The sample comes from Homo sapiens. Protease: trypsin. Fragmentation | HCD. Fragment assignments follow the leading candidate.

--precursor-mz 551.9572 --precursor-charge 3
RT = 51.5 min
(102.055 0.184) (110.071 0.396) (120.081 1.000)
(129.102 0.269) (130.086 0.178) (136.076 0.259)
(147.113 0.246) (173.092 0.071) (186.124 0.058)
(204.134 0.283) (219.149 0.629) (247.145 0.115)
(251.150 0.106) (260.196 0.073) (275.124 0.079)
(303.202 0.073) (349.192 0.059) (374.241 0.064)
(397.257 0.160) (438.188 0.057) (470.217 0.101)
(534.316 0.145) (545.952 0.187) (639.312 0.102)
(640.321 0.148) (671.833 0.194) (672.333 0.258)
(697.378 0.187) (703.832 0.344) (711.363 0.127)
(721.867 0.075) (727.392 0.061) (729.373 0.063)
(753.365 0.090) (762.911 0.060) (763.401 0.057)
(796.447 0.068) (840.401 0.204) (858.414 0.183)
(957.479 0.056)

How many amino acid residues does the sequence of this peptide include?
Residue count: 14.

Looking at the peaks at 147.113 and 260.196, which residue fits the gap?
Taking the difference yields 113.083, in agreement with leucine or isoleucine (L/I), residue mass 113.084.

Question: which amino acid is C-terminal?
K, that is, lysine.

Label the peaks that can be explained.
y1 +K (147.113); y2 +L (260.196); y3 +H (397.257); y4 +H (534.316); y5 +Y (697.378); y5++ (349.192); y6 +V (796.447); y12++ (727.392); y13++ +A (762.911); b7 (729.373); b8 +E (858.414); b9 +V (957.479); y1-H2O (129.102); y1-NH3 (130.086); b4-H2O (470.217); b6-H2O (640.321); b7-H2O (711.363); b8-H2O (840.401); a1 (102.055); a2 (173.092); precursor-H2O+++ (545.952); int HL (251.150); int HH (275.124); int YHH (438.188); immonium H (110.071); immonium Y (136.076)

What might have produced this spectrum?
- EAMRIGAEVYHHLK: 0.99

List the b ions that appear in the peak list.
b7, b8 and b9.

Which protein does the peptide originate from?
Beta-enolase (ENO3, P13929), residues 180 to 193.

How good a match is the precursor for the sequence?
theoretical_mz=551.9558; error=+2.5 ppm.

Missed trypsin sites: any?
The sequence shows 1: after R4.